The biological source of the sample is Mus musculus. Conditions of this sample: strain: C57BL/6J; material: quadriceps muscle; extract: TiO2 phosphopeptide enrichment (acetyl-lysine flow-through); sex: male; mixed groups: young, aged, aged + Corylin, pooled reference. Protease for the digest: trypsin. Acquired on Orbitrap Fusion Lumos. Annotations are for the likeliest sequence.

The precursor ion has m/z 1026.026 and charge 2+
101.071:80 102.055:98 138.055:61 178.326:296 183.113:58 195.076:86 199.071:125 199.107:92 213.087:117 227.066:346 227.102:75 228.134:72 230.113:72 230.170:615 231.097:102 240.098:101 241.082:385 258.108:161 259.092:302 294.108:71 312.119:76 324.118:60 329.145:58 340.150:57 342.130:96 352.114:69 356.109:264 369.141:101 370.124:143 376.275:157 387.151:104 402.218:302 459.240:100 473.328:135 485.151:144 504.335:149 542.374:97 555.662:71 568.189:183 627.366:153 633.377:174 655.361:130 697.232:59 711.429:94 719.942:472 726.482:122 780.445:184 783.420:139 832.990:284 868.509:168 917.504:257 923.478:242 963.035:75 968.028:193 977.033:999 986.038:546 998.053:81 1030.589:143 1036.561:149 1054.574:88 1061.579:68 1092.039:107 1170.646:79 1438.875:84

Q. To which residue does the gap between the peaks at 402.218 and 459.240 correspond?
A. Gap 57.022: glycine (G), residue mass 57.021.

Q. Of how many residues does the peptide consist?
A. 14 residues in total.

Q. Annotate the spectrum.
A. 977.03 is precursor-H3PO4++, 230.17 is whole tag, 402.22 is b2, 917.50 is y5, 923.48 is b8-H3PO4, 780.45 is y4, 633.38 is y3, 376.28 is y1, 627.37 is a5, 1036.56 is b9-H3PO4, 504.34 is y2, 1030.59 is y6, 783.42 is b6, 655.36 is b5, 459.24 is b3, 102.06 is immonium E, 101.07 is immonium Q, 1170.65 is y8-H3PO4

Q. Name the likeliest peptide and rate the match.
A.
1. (tmt)-GDGPVQGT(ph)IHFEQK(tmt) (99%)

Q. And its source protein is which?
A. Superoxide dismutase [Cu-Zn] (Sod1, P08228), residues 11 to 24.

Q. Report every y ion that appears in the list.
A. y1, y2, y3, y4, y5 and y6.

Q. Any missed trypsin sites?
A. No missed cleavages.

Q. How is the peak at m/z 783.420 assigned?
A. The signal at m/z 783.420 is annotated b6: the first 6 residues (GDGPVQ), charge 1+.